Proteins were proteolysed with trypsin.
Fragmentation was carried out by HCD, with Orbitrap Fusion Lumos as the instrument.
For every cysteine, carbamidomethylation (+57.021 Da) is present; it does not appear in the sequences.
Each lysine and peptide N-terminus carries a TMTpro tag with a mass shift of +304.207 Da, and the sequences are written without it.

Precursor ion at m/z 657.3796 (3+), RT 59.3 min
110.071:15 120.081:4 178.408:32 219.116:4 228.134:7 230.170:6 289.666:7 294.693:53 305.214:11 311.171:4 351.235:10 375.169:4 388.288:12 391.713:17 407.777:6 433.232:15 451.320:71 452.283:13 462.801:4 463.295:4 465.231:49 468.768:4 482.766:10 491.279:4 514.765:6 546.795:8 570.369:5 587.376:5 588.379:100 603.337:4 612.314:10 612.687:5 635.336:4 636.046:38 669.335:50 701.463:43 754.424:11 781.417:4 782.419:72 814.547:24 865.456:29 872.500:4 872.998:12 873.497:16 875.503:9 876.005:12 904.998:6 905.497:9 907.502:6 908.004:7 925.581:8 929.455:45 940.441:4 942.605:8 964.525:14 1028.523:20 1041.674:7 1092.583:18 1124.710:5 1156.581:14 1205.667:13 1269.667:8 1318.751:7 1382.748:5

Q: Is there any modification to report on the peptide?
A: Yes. Present: oxidation on M5.

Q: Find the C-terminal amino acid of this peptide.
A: K, lysine.

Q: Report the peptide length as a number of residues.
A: Residue count: 11.

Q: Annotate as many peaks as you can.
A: 451.32: y1 | 588.38: y2 | 294.69: y2 2+ | 701.46: y3 | 351.24: y3 2+ | 814.55: y4 | 407.78: y4 2+ | 942.61: y5 | 1041.67: y6 | 452.28: b1 | 612.31: b2 | 669.34: b3 | 782.42: b4 | 929.46: b5 | 1028.52: b6 | 1156.58: b7 | 1269.67: b8 | 1382.75: b9 | 570.37: y2-H2O | 925.58: y5-NH3 | 463.30: y5-NH3 2+ | 1124.71: y7-CH4SO | 865.46: b5-CH4SO | 964.53: b6-CH4SO | 1092.58: b7-CH4SO | 1205.67: b8-CH4SO | 1318.75: b9-CH4SO | 754.42: a4 | 636.05: precursor-CH4SO 3+ | 228.13: internal VQ | 375.17: internal M(ox)VQ | 110.07: immonium H | 120.08: immonium F | 305.21: intact tag

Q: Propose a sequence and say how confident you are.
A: FCGLM(ox)VQLLHK
Posterior probability: 99%

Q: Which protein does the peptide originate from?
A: Ribosomal RNA small subunit methyltransferase NEP1 (EMG1, Q92979), residues 133 to 143.